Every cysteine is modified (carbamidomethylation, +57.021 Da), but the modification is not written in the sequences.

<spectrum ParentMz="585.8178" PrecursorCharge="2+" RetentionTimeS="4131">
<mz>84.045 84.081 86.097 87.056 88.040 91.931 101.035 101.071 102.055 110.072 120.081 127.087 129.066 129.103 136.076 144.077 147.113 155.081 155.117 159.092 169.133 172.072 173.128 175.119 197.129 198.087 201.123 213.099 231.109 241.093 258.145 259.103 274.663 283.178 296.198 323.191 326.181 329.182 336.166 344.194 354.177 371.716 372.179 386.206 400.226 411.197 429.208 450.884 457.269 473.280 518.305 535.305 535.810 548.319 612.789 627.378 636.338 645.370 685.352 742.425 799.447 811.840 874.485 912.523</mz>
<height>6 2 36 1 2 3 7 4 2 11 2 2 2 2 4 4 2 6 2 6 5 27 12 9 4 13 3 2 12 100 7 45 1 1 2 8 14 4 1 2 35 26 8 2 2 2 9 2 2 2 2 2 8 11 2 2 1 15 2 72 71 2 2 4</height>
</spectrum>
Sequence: (carb)-GASLGPPPYLR
Certainty: very high, 99%
Modifications: carbamylation on the N-terminus
Theoretical neutral mass: 1169.6193 Da
Precursor mass error: +1.5 ppm
Bonds covered: 8 of 10
Protein match: Autism susceptibility gene 2 protein (AUTS2, Q8WXX7)
Observed mass: 1169.621 Da
Residues whose order the peaks leave open: P8-L10
Matched peaks:
- 175.119: y1
- 548.319: y4
- 645.370: y5
- 323.191: y5(2+)
- 742.425: y6
- 371.716: y6(2+)
- 799.447: y7
- 400.226: y7(2+)
- 912.523: y8
- 101.035: b1
- 172.072: b2
- 259.103: b3
- 429.208: b5
- 241.093: b3-H2O
- 354.177: b4-H2O
- 411.197: b5-H2O
- 144.077: a2
- 231.109: a3
- 127.087: int. GP-CO
- 155.081: int. GP
- 173.128: int. SL-CO
- 201.123: int. SL
- 258.145: int. SLG
- 329.182: int. ASLG
- 86.097: immonium L/I
- 136.076: immonium Y

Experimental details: Species of origin: Homo sapiens. For digestion, trypsin was used. Frag. method: HCD.